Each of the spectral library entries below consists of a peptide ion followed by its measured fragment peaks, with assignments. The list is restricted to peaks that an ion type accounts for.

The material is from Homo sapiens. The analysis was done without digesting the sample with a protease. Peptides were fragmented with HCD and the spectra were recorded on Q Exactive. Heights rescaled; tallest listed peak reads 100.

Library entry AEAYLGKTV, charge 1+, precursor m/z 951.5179
72.081 [2](immonium V)  84.081 [15](immonium K-NH3)  86.097 [9](immonium L/I)
136.076 [9](immonium Y)  186.124 [58](int(GK))  201.087 [17](b(2)+)
201.124 [2](y(2)-H2O+)  219.134 [10](y(2)+)  235.108 [13](int(AY))
249.160 [2](int(YL-CO))  272.124 [65](b(3)+)  277.156 [6](int(YL))
287.172 [7](int(GKT))  299.208 [59](int(LGK))  329.219 [5](y(3)-H2O+)
334.176 [4](int(YLG))  346.140 [2](int(EAY-H2O))  347.229 [50](y(3)+)
348.194 [17](int(AYL))  364.152 [7](int(EAY))  386.243 [15](y(4)-H2O+)
400.256 [12](int(LGKT))  404.250 [93](y(4)+)  405.213 [7](int(AYLG))
407.193 [47](a(4)+)  435.188 [86](b(4)+)  462.270 [12](int(YLGK))
477.237 [12](int(EAYL))  499.325 [8](y(5)-H2O+)  517.335 [54](y(5)+)
520.277 [52](a(5)+)  530.265 [6](b(5)-H2O+)  548.272 [60](b(5)+)
577.299 [13](a(6)+)  605.293 [36](b(6)+)  680.398 [22](y(6)+)
715.384 [9](b(7)-H2O+)  733.390 [44](b(7)+)  751.434 [26](y(7)+)
806.440 [7](a(8)+)  816.426 [18](b(8)-H2O+)  834.435 [100](b(8)+)
933.504 [40](prec-H2O+)
Confidence in the match: 99%

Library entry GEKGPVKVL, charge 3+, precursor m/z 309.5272
70.066 [100](immonium P)  72.082 [55](immonium V)  84.045 [6](immonium E-H2O)
84.081 [44](immonium K-NH3)  86.097 [80](immonium L/I)  101.108 [3](immonium K)
102.055 [9](immonium E)  127.087 [3](int(GP-CO))  132.102 [28](y(1)+)
155.082 [6](int(GP))  159.077 [18](a(2)+)  169.133 [4](int(PV-CO))
186.124 [5](int(KG))  187.071 [8](b(2)+)  197.128 [3](int(PV))
226.118 [1](b(5)-H2O++)  228.171 [24](int(VK))  231.170 [10](y(2)+)
235.124 [5](b(5)++)  254.149 [2](int(GPV))  278.197 [7](y(5)++)
297.155 [5](b(3)-H2O+)  315.165 [8](b(3)+)  325.224 [3](int(PVK))
327.239 [8](int(VKV))  354.177 [16](b(4)-H2O+)  359.265 [30](y(3)+)
370.755 [11](y(7)++)  372.188 [36](b(4)+)  382.246 [7](int(KGPV))
389.235 [3](b(8)-H2O++)  398.240 [4](b(8)++)  435.275 [2](y(8)++)
458.334 [12](y(4)+)  555.388 [2](y(5)+)  568.313 [4](b(6)+)
612.409 [7](y(6)+)
Confidence in the match: 99%

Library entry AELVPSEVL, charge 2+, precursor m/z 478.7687
70.066 [19](immonium P)  72.081 [89](immonium V)  84.045 [5](immonium E-H2O)
86.097 [100](immonium L/I)  102.055 [14](immonium E)  132.102 [66](y(1)+)
173.092 [33](a(2)+)  201.087 [53](b(2)+)  231.170 [12](y(2)+)
286.176 [2](a(3)+)  296.124 [11](int(PSE-H2O))  314.134 [23](int(PSE))
314.171 [36](b(3)+)  316.149 [2](int(SEV))  342.205 [2](y(3)-H2O+)
385.246 [6](a(4)+)  413.243 [10](b(4)+)  544.296 [13](y(5)+)
708.354 [5](b(7)-H2O+)  726.369 [10](b(7)+)
Confidence in the match: 90%